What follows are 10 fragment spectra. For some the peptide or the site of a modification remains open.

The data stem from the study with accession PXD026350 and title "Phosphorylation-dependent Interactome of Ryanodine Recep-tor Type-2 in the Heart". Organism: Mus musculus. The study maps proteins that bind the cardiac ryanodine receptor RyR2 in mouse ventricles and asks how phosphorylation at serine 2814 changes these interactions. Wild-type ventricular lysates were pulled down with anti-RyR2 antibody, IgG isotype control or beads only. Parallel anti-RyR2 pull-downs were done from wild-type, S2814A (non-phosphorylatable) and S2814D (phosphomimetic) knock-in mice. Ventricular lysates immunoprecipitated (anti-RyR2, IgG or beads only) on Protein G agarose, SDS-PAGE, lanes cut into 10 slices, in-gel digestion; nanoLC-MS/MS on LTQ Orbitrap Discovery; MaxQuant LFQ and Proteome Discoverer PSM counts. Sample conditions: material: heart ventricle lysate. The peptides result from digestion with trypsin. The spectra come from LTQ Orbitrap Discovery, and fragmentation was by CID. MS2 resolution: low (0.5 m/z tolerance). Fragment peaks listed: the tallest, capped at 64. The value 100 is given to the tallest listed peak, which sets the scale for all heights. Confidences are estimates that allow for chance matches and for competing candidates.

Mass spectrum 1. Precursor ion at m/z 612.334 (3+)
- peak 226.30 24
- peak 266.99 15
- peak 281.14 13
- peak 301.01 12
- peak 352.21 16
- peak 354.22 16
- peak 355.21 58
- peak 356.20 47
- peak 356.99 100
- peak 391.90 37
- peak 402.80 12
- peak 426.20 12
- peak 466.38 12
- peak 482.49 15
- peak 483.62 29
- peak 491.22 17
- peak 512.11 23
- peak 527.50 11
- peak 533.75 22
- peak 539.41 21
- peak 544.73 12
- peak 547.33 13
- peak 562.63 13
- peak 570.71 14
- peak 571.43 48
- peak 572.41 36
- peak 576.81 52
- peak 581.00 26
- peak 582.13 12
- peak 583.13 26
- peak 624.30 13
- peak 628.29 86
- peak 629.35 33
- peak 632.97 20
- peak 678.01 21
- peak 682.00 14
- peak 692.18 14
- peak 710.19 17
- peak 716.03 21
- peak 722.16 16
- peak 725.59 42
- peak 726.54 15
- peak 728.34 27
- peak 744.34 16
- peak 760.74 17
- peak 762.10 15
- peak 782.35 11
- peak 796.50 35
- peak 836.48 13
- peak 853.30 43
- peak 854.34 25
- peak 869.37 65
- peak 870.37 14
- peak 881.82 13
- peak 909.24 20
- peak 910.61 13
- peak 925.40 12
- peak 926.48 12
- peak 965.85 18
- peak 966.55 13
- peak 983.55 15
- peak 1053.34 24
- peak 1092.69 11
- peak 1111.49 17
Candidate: unidentified

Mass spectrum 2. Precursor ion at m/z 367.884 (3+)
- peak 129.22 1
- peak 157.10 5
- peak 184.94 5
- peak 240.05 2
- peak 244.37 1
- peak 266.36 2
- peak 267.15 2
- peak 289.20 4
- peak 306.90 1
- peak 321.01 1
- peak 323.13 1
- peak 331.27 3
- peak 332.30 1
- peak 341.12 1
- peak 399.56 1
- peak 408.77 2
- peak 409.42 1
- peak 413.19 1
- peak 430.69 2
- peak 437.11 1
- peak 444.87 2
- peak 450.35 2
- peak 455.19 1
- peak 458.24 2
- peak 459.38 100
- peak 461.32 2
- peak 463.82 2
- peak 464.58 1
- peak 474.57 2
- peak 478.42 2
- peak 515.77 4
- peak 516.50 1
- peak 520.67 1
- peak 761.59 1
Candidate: no peptide assigned

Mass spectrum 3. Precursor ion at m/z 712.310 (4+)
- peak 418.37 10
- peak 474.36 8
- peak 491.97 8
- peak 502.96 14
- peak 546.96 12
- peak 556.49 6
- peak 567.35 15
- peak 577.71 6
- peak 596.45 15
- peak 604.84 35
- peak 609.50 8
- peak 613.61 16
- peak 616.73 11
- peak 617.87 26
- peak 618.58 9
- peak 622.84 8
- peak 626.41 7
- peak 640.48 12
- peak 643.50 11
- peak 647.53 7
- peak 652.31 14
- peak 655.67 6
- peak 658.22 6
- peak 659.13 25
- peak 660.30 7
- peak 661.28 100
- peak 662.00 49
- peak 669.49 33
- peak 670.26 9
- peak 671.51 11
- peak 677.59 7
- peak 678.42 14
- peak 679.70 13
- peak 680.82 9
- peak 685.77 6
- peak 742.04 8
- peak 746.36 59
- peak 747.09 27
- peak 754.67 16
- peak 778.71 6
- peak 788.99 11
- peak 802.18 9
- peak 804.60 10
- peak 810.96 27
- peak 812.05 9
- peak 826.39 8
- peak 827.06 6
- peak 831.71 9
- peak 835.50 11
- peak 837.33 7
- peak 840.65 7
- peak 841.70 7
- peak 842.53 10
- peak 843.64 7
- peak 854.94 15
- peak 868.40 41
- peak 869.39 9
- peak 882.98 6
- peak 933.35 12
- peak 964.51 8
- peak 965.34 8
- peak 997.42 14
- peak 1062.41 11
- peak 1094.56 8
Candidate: QSHQNEEEEDEAVSTEHWH[+57.0215]QSPR, 0.30; or QSHQNEEEEDEAVSTEH[+57.0215]WHQSPR, 0.30; or QSHQNEEEEDEAVSTE[+57.0215]HWHQSPR, 0.05
Ions assigned (best match):
- peak 418.37 10 "n/a"
- peak 474.36 8 "y11(3+)"
- peak 491.97 8 "n/a"
- peak 502.96 14 "y7(2+)"
- peak 546.96 12 "n/a"
- peak 556.49 6 "b9(2+)"
- peak 567.35 15 "y8(2+) or a5"
- peak 577.71 6 "n/a"
- peak 596.45 15 "n/a"
- peak 604.84 35 "n/a"
- peak 609.50 8 "n/a"
- peak 613.61 16 "n/a"
- peak 616.73 11 "n/a"
- peak 617.87 26 "y9(2+)"
- peak 618.58 9 "n/a"
- peak 622.84 8 "n/a"
- peak 626.41 7 "n/a"
- peak 640.48 12 "n/a"
- peak 643.50 11 "n/a"
- peak 647.53 7 "n/a"
- peak 652.31 14 "n/a"
- peak 655.67 6 "n/a"
- peak 658.22 6 "n/a"
- peak 659.13 25 "n/a"
- peak 660.30 7 "n/a"
- peak 661.28 100 "n/a"
- peak 662.00 49 "n/a"
- peak 669.49 33 "b11-H2O(2+)"
- peak 670.26 9 "n/a"
- peak 671.51 11 "n/a"
- peak 677.59 7 "n/a"
- peak 678.42 14 "b11(2+)"
- peak 679.70 13 "n/a"
- peak 680.82 9 "n/a"
- peak 685.77 6 "n/a"
- peak 742.04 8 "n/a"
- peak 746.36 59 "y12(2+)"
- peak 747.09 27 "n/a"
- peak 754.67 16 "n/a"
- peak 778.71 6 "n/a"
- peak 788.99 11 "n/a"
- peak 802.18 9 "n/a"
- peak 804.60 10 "n/a"
- peak 810.96 27 "y13(2+)"
- peak 812.05 9 "n/a"
- peak 826.39 8 "n/a"
- peak 827.06 6 "n/a"
- peak 831.71 9 "n/a"
- peak 835.50 11 "n/a"
- peak 837.33 7 "n/a"
- peak 840.65 7 "n/a"
- peak 841.70 7 "n/a"
- peak 842.53 10 "n/a"
- peak 843.64 7 "n/a"
- peak 854.94 15 "n/a"
- peak 868.40 41 "y14(2+)"
- peak 869.39 9 "n/a"
- peak 882.98 6 "n/a"
- peak 933.35 12 "y15(2+)"
- peak 964.51 8 "n/a"
- peak 965.34 8 "n/a"
- peak 997.42 14 "y16(2+)"
- peak 1062.41 11 "y17(2+)"
- peak 1094.56 8 "n/a"

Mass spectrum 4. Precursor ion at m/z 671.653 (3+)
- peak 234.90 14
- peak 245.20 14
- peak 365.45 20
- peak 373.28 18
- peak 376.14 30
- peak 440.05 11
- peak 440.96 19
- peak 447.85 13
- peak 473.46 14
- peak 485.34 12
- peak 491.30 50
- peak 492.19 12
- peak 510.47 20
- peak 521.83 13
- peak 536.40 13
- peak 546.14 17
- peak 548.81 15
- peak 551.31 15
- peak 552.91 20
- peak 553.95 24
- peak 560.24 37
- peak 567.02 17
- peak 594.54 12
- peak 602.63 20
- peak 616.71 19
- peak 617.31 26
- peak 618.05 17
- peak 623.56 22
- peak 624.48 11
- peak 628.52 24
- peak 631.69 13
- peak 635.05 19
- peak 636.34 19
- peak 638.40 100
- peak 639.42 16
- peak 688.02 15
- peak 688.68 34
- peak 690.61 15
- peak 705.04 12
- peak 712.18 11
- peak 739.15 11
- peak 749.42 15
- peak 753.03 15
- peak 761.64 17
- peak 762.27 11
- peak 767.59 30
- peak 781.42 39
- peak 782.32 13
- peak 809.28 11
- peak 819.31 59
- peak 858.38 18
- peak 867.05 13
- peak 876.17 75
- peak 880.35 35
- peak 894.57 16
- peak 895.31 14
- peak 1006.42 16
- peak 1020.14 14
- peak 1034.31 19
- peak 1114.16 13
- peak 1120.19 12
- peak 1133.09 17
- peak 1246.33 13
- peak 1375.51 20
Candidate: unidentified

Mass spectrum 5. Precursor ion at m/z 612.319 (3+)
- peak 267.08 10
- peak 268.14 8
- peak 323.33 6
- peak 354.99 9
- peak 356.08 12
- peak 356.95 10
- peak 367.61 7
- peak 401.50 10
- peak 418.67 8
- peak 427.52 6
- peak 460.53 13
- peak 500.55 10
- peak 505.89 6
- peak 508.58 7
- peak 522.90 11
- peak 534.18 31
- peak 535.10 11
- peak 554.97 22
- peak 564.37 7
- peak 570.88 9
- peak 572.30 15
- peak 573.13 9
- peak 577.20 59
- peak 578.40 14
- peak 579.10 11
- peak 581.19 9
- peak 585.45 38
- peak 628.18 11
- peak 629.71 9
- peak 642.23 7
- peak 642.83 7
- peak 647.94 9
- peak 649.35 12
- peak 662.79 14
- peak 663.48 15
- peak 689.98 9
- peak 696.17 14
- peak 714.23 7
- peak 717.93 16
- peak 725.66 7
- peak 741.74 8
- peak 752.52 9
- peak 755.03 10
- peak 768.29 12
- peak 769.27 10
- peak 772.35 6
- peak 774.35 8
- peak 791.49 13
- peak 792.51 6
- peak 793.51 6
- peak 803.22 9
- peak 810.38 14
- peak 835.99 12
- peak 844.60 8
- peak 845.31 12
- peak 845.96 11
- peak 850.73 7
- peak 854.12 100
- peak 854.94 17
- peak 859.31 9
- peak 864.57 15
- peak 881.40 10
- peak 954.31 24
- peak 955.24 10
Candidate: [+57.0215]-AQQDKLNTRWSQFR, 0.85
Ions assigned:
- peak 267.08 10 "n/a"
- peak 268.14 8 "n/a"
- peak 323.33 6 "n/a"
- peak 354.99 9 "n/a"
- peak 356.08 12 "n/a"
- peak 356.95 10 "n/a"
- peak 367.61 7 "n/a"
- peak 401.50 10 "n/a"
- peak 418.67 8 "n/a"
- peak 427.52 6 "n/a"
- peak 460.53 13 "n/a"
- peak 500.55 10 "n/a"
- peak 505.89 6 "n/a"
- peak 508.58 7 "n/a"
- peak 522.90 11 "n/a"
- peak 534.18 31 "n/a"
- peak 535.10 11 "n/a"
- peak 554.97 22 "n/a"
- peak 564.37 7 "n/a"
- peak 570.88 9 "n/a"
- peak 572.30 15 "n/a"
- peak 573.13 9 "n/a"
- peak 577.20 59 "n/a"
- peak 578.40 14 "n/a"
- peak 579.10 11 "n/a"
- peak 581.19 9 "n/a"
- peak 585.45 38 "n/a"
- peak 628.18 11 "b5"
- peak 629.71 9 "n/a"
- peak 642.23 7 "n/a"
- peak 642.83 7 "n/a"
- peak 647.94 9 "n/a"
- peak 649.35 12 "n/a"
- peak 662.79 14 "n/a"
- peak 663.48 15 "n/a"
- peak 689.98 9 "n/a"
- peak 696.17 14 "n/a"
- peak 714.23 7 "n/a"
- peak 717.93 16 "n/a"
- peak 725.66 7 "n/a"
- peak 741.74 8 "n/a"
- peak 752.52 9 "n/a"
- peak 755.03 10 "n/a"
- peak 768.29 12 "n/a"
- peak 769.27 10 "n/a"
- peak 772.35 6 "n/a"
- peak 774.35 8 "n/a"
- peak 791.49 13 "n/a"
- peak 792.51 6 "n/a"
- peak 793.51 6 "n/a"
- peak 803.22 9 "n/a"
- peak 810.38 14 "n/a"
- peak 835.99 12 "n/a"
- peak 844.60 8 "n/a"
- peak 845.31 12 "n/a"
- peak 845.96 11 "n/a"
- peak 850.73 7 "n/a"
- peak 854.12 100 "y13(2+)"
- peak 854.94 17 "n/a"
- peak 859.31 9 "n/a"
- peak 864.57 15 "n/a"
- peak 881.40 10 "n/a"
- peak 954.31 24 "n/a"
- peak 955.24 10 "n/a"

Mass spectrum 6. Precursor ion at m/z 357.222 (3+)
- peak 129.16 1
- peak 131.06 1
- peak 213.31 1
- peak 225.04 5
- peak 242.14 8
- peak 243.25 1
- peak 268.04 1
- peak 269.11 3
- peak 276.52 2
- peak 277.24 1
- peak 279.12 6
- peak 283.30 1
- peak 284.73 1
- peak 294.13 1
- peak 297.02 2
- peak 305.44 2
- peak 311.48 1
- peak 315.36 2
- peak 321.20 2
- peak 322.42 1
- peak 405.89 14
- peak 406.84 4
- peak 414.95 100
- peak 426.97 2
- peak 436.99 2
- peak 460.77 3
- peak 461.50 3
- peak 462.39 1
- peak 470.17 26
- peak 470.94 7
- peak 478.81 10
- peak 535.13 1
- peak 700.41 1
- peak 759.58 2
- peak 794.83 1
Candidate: no reliable match

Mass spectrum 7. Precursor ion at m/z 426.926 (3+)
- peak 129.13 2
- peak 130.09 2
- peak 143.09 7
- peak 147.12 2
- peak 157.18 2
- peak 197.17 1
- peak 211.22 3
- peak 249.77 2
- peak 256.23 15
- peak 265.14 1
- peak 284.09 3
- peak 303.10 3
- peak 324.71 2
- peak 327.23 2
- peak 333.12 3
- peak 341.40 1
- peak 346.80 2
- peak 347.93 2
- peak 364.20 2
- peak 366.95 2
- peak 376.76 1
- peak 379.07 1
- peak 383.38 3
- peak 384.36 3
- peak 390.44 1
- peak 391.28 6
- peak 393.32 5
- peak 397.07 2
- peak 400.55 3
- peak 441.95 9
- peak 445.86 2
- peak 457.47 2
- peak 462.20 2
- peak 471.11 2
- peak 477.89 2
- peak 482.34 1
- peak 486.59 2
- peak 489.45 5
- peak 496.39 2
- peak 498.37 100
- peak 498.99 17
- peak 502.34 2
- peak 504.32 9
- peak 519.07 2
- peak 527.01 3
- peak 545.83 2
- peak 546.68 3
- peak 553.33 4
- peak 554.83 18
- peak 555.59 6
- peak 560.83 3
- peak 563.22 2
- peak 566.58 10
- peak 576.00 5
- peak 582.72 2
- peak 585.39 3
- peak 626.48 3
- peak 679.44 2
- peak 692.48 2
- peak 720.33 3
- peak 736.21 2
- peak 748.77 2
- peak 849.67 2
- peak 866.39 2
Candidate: [+57.0215]-LIIAREHIEK, 0.85
Ions assigned:
- peak 129.13 2 "n/a"
- peak 130.09 2 "n/a"
- peak 143.09 7 "a1"
- peak 147.12 2 "y1"
- peak 157.18 2 "n/a"
- peak 197.17 1 "n/a"
- peak 211.22 3 "n/a"
- peak 249.77 2 "n/a"
- peak 256.23 15 "a2"
- peak 265.14 1 "n/a"
- peak 284.09 3 "b2"
- peak 303.10 3 "n/a"
- peak 324.71 2 "n/a"
- peak 327.23 2 "n/a"
- peak 333.12 3 "n/a"
- peak 341.40 1 "n/a"
- peak 346.80 2 "n/a"
- peak 347.93 2 "n/a"
- peak 364.20 2 "n/a"
- peak 366.95 2 "n/a"
- peak 376.76 1 "n/a"
- peak 379.07 1 "n/a"
- peak 383.38 3 "n/a"
- peak 384.36 3 "n/a"
- peak 390.44 1 "n/a"
- peak 391.28 6 "n/a"
- peak 393.32 5 "n/a"
- peak 397.07 2 "n/a"
- peak 400.55 3 "n/a"
- peak 441.95 9 "y7(2+)"
- peak 445.86 2 "b7(2+)"
- peak 457.47 2 "n/a"
- peak 462.20 2 "n/a"
- peak 471.11 2 "n/a"
- peak 477.89 2 "n/a"
- peak 482.34 1 "n/a"
- peak 486.59 2 "n/a"
- peak 489.45 5 "n/a"
- peak 496.39 2 "n/a"
- peak 498.37 100 "y8(2+)"
- peak 498.99 17 "n/a"
- peak 502.34 2 "b8(2+)"
- peak 504.32 9 "n/a"
- peak 519.07 2 "n/a"
- peak 527.01 3 "n/a"
- peak 545.83 2 "n/a"
- peak 546.68 3 "n/a"
- peak 553.33 4 "n/a"
- peak 554.83 18 "y9(2+)"
- peak 555.59 6 "n/a"
- peak 560.83 3 "n/a"
- peak 563.22 2 "n/a"
- peak 566.58 10 "b9(2+)"
- peak 576.00 5 "n/a"
- peak 582.72 2 "n/a"
- peak 585.39 3 "n/a"
- peak 626.48 3 "n/a"
- peak 679.44 2 "n/a"
- peak 692.48 2 "n/a"
- peak 720.33 3 "n/a"
- peak 736.21 2 "n/a"
- peak 748.77 2 "n/a"
- peak 849.67 2 "n/a"
- peak 866.39 2 "n/a"

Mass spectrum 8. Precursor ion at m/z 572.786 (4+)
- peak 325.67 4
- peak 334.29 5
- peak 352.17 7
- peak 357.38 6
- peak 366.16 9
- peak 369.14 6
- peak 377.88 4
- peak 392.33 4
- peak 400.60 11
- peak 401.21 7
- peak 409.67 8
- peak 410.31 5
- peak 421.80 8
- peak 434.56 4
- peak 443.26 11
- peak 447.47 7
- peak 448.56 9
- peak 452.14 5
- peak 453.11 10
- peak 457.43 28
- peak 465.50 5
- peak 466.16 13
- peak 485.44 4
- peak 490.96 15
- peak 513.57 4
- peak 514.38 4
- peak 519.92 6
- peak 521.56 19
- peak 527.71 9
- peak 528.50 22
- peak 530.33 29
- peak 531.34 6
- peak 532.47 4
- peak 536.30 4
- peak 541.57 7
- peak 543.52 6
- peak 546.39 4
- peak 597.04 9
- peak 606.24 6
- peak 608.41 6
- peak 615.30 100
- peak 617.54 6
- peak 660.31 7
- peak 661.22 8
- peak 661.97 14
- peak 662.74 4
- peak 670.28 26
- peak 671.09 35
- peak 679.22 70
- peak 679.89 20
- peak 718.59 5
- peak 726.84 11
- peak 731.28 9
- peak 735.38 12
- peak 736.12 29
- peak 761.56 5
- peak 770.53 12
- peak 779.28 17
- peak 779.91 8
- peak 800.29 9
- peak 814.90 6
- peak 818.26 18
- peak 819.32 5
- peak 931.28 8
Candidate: IRENM[+15.9949]ASLQSSPQ[+0.9840]HQELFR, 0.40; or IRENM[+15.9949]ASLQSSPQHQ[+0.9840]ELFR, 0.40
Ions assigned (best match):
- peak 325.67 4 "n/a"
- peak 334.29 5 "n/a"
- peak 352.17 7 "n/a"
- peak 357.38 6 "n/a"
- peak 366.16 9 "b6(2+)"
- peak 369.14 6 "n/a"
- peak 377.88 4 "n/a"
- peak 392.33 4 "n/a"
- peak 400.60 11 "n/a"
- peak 401.21 7 "n/a"
- peak 409.67 8 "b7(2+)"
- peak 410.31 5 "n/a"
- peak 421.80 8 "n/a"
- peak 434.56 4 "n/a"
- peak 443.26 11 "n/a"
- peak 447.47 7 "n/a"
- peak 448.56 9 "n/a"
- peak 452.14 5 "n/a"
- peak 453.11 10 "n/a"
- peak 457.43 28 "n/a"
- peak 465.50 5 "n/a"
- peak 466.16 13 "b8(2+)"
- peak 485.44 4 "n/a"
- peak 490.96 15 "n/a"
- peak 513.57 4 "n/a"
- peak 514.38 4 "n/a"
- peak 519.92 6 "n/a"
- peak 521.56 19 "n/a"
- peak 527.71 9 "n/a"
- peak 528.50 22 "y8(2+)"
- peak 530.33 29 "b9(2+)"
- peak 531.34 6 "n/a"
- peak 532.47 4 "n/a"
- peak 536.30 4 "n/a"
- peak 541.57 7 "n/a"
- peak 543.52 6 "n/a"
- peak 546.39 4 "y4-H2O"
- peak 597.04 9 "n/a"
- peak 606.24 6 "n/a"
- peak 608.41 6 "n/a"
- peak 615.30 100 "y10(2+)"
- peak 617.54 6 "b11(2+)"
- peak 660.31 7 "b5"
- peak 661.22 8 "n/a"
- peak 661.97 14 "n/a"
- peak 662.74 4 "n/a"
- peak 670.28 26 "n/a"
- peak 671.09 35 "n/a"
- peak 679.22 70 "y11(2+)"
- peak 679.89 20 "n/a"
- peak 718.59 5 "n/a"
- peak 726.84 11 "n/a"
- peak 731.28 9 "b6"
- peak 735.38 12 "n/a"
- peak 736.12 29 "y12(2+)"
- peak 761.56 5 "n/a"
- peak 770.53 12 "n/a"
- peak 779.28 17 "y13(2+)"
- peak 779.91 8 "n/a"
- peak 800.29 9 "b7-H2O"
- peak 814.90 6 "y14(2+)"
- peak 818.26 18 "b7"
- peak 819.32 5 "b7 iso1"
- peak 931.28 8 "b8"

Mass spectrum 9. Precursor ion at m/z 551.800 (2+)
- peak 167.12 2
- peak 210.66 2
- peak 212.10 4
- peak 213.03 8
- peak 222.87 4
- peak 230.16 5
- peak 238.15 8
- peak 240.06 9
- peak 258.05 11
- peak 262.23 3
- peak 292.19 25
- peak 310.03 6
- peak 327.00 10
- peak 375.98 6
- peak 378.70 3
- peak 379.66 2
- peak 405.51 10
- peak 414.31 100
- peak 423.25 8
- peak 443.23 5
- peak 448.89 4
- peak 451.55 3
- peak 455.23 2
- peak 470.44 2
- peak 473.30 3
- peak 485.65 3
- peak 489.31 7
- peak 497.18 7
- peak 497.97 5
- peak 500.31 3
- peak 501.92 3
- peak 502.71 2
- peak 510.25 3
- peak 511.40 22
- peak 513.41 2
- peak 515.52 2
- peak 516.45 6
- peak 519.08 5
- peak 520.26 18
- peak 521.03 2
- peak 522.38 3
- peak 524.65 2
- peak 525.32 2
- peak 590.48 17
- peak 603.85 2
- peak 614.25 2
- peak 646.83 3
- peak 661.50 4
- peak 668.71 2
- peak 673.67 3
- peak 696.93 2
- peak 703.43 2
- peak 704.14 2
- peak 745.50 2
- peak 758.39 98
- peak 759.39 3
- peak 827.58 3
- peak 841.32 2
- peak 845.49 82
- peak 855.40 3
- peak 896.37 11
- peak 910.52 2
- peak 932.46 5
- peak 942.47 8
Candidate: EQIKN[+0.9840]LNSR, 0.90
Ions assigned:
- peak 167.12 2 "n/a"
- peak 210.66 2 "n/a"
- peak 212.10 4 "n/a"
- peak 213.03 8 "n/a"
- peak 222.87 4 "n/a"
- peak 230.16 5 "a2"
- peak 238.15 8 "n/a"
- peak 240.06 9 "b2-H2O"
- peak 258.05 11 "b2"
- peak 262.23 3 "y2"
- peak 292.19 25 "n/a"
- peak 310.03 6 "n/a"
- peak 327.00 10 "n/a"
- peak 375.98 6 "y3"
- peak 378.70 3 "n/a"
- peak 379.66 2 "n/a"
- peak 405.51 10 "n/a"
- peak 414.31 100 "y7-H2O(2+)"
- peak 423.25 8 "y7(2+)"
- peak 443.23 5 "n/a"
- peak 448.89 4 "n/a"
- peak 451.55 3 "n/a"
- peak 455.23 2 "n/a"
- peak 470.44 2 "n/a"
- peak 473.30 3 "n/a"
- peak 485.65 3 "n/a"
- peak 489.31 7 "y4"
- peak 497.18 7 "n/a"
- peak 497.97 5 "n/a"
- peak 500.31 3 "n/a"
- peak 501.92 3 "n/a"
- peak 502.71 2 "n/a"
- peak 510.25 3 "n/a"
- peak 511.40 22 "n/a"
- peak 513.41 2 "n/a"
- peak 515.52 2 "n/a"
- peak 516.45 6 "n/a"
- peak 519.08 5 "n/a"
- peak 520.26 18 "n/a"
- peak 521.03 2 "n/a"
- peak 522.38 3 "n/a"
- peak 524.65 2 "n/a"
- peak 525.32 2 "n/a"
- peak 590.48 17 "n/a"
- peak 603.85 2 "n/a"
- peak 614.25 2 "b5"
- peak 646.83 3 "n/a"
- peak 661.50 4 "n/a"
- peak 668.71 2 "n/a"
- peak 673.67 3 "n/a"
- peak 696.93 2 "n/a"
- peak 703.43 2 "n/a"
- peak 704.14 2 "n/a"
- peak 745.50 2 "n/a"
- peak 758.39 98 "n/a"
- peak 759.39 3 "n/a"
- peak 827.58 3 "y7-H2O"
- peak 841.32 2 "n/a"
- peak 845.49 82 "y7"
- peak 855.40 3 "n/a"
- peak 896.37 11 "n/a"
- peak 910.52 2 "n/a"
- peak 932.46 5 "n/a"
- peak 942.47 8 "n/a"

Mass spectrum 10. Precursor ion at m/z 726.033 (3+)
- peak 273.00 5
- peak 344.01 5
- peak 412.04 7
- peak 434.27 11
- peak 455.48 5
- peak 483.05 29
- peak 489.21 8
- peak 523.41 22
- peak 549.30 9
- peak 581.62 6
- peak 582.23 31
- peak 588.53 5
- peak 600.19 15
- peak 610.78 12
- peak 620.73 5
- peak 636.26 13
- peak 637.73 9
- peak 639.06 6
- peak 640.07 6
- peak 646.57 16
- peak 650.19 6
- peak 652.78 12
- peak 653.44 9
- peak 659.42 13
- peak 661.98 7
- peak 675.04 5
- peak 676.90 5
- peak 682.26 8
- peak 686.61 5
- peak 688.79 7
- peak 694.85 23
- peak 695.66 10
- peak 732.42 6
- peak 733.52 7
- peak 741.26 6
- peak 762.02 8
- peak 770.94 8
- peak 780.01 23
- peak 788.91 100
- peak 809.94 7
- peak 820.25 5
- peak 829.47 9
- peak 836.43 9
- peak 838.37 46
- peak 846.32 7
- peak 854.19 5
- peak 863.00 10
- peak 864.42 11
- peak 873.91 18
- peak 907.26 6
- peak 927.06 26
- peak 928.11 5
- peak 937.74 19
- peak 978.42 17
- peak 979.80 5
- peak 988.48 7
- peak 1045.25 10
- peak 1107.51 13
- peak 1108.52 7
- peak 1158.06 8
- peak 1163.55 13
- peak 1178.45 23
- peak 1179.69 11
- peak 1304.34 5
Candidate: EATQAVLDKPE[+57.0215]TLSSDASTR, 0.35; or EATQAVLD[+57.0215]KPETLSSDASTR, 0.20; or EATQAVLDK[+57.0215]PETLSSDASTR, 0.15
Ions assigned (best match):
- peak 273.00 5 "n/a"
- peak 344.01 5 "n/a"
- peak 412.04 7 "n/a"
- peak 434.27 11 "y4"
- peak 455.48 5 "n/a"
- peak 483.05 29 "n/a"
- peak 489.21 8 "n/a"
- peak 523.41 22 "n/a"
- peak 549.30 9 "y5"
- peak 581.62 6 "n/a"
- peak 582.23 31 "b6-H2O"
- peak 588.53 5 "n/a"
- peak 600.19 15 "b6"
- peak 610.78 12 "y11(2+)"
- peak 620.73 5 "n/a"
- peak 636.26 13 "y6"
- peak 637.73 9 "n/a"
- peak 639.06 6 "n/a"
- peak 640.07 6 "n/a"
- peak 646.57 16 "n/a"
- peak 650.19 6 "n/a"
- peak 652.78 12 "n/a"
- peak 653.44 9 "n/a"
- peak 659.42 13 "y18(3+)"
- peak 661.98 7 "b12-H2O(2+)"
- peak 675.04 5 "y12(2+)"
- peak 676.90 5 "n/a"
- peak 682.26 8 "n/a"
- peak 686.61 5 "n/a"
- peak 688.79 7 "n/a"
- peak 694.85 23 "n/a"
- peak 695.66 10 "n/a"
- peak 732.42 6 "y13(2+)"
- peak 733.52 7 "n/a"
- peak 741.26 6 "n/a"
- peak 762.02 8 "b14-H2O(2+)"
- peak 770.94 8 "b14(2+)"
- peak 780.01 23 "y14-H2O(2+)"
- peak 788.91 100 "y14(2+)"
- peak 809.94 7 "n/a"
- peak 820.25 5 "n/a"
- peak 829.47 9 "y15-H2O(2+)"
- peak 836.43 9 "y8"
- peak 838.37 46 "y15(2+)"
- peak 846.32 7 "n/a"
- peak 854.19 5 "n/a"
- peak 863.00 10 "b16-H2O(2+)"
- peak 864.42 11 "n/a"
- peak 873.91 18 "y16(2+)"
- peak 907.26 6 "n/a"
- peak 927.06 26 "n/a"
- peak 928.11 5 "n/a"
- peak 937.74 19 "y17(2+) or y9"
- peak 978.42 17 "n/a"
- peak 979.80 5 "n/a"
- peak 988.48 7 "y18(2+)"
- peak 1045.25 10 "n/a"
- peak 1107.51 13 "n/a"
- peak 1108.52 7 "n/a"
- peak 1158.06 8 "n/a"
- peak 1163.55 13 "n/a"
- peak 1178.45 23 "n/a"
- peak 1179.69 11 "n/a"
- peak 1304.34 5 "n/a"